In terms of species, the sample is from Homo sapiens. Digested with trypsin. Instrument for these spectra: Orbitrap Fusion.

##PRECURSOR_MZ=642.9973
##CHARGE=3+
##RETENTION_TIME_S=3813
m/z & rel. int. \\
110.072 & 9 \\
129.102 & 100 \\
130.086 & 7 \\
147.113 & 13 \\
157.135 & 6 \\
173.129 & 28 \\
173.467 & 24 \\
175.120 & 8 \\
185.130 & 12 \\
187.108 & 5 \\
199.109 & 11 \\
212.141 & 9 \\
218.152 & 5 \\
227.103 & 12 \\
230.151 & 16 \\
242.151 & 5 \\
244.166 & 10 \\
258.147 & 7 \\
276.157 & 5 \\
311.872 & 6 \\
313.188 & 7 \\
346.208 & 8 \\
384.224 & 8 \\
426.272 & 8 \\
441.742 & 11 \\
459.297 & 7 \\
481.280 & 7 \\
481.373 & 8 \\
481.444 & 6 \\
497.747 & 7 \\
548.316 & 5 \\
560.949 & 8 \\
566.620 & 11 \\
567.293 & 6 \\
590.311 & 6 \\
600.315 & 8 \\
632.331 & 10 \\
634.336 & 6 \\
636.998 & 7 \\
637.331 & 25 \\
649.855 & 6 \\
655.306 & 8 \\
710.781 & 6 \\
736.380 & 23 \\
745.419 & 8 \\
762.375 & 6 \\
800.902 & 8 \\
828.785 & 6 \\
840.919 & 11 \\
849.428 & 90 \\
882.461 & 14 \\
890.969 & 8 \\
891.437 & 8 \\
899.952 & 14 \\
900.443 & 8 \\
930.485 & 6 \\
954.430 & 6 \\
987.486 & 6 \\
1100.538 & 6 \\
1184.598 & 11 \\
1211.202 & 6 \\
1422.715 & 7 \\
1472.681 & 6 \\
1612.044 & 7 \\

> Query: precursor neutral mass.
Result 1925.970 Da; calc: (m/z − 1.00728) × 3.

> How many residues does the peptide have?
It has 17 residues.

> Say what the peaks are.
{"y1": 147.113, "y2": 276.157, "y5": 632.331, "y6": 745.419, "y7^2": 441.742, "y10": 1184.598, "y13^2": 736.380, "y14^2": 800.902, "y15^2": 849.428, "y15^3": 566.620, "y16^2": 899.952, "b2": 230.151, "y1-18": 129.102, "y1-17": 130.086, "y2-18": 258.147, "y15-17^2": 840.919, "y16-17^2": 891.437, "b2-18": 212.141, "b9-17": 900.443, "prec-18^3": 636.998, "prec-17^3": 637.331, "int(TP)": 199.109, "int(PE)": 227.103, "H immonium": 110.072}

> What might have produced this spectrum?
KTPESSLSSQHLNELEK (0.99)